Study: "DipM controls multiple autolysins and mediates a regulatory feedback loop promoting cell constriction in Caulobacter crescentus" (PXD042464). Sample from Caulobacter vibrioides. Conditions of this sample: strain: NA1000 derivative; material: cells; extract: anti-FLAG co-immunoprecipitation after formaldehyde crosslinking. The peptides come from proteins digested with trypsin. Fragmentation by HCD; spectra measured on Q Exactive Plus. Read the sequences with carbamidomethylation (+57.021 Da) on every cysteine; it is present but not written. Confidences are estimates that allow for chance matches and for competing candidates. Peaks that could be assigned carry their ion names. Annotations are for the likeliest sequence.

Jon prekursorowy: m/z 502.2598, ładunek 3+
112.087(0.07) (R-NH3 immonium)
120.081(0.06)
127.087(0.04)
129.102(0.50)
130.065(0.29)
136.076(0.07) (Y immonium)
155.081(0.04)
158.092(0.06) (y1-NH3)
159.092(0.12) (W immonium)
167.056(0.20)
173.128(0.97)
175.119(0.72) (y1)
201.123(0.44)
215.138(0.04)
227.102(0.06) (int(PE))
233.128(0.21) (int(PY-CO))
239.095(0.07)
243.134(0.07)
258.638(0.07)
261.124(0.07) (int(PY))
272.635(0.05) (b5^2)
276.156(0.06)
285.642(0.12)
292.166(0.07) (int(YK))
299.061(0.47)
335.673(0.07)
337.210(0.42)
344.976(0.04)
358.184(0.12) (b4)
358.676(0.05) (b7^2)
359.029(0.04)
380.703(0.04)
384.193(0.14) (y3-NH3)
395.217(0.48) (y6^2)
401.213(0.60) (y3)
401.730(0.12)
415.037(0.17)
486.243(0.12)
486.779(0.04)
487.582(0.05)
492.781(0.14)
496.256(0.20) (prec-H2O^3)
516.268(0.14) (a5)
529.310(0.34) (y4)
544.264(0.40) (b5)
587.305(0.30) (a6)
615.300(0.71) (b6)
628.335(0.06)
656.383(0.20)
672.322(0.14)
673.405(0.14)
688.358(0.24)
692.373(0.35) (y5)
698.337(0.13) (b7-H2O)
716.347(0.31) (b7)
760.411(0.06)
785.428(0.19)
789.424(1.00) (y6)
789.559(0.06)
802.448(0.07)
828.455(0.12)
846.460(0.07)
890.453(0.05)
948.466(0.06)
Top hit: RSGGWATPYKPER
Match confidence: 99%
Other possibilities: -
Elemental formula: C67H101N21O19
Calculated monoisotopic mass: 1503.7583 Da
Bonds covered: 8 of 12
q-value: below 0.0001
Organism: Caulobacter vibrioides
Stretches of unproven order: R1-G4, P11-E12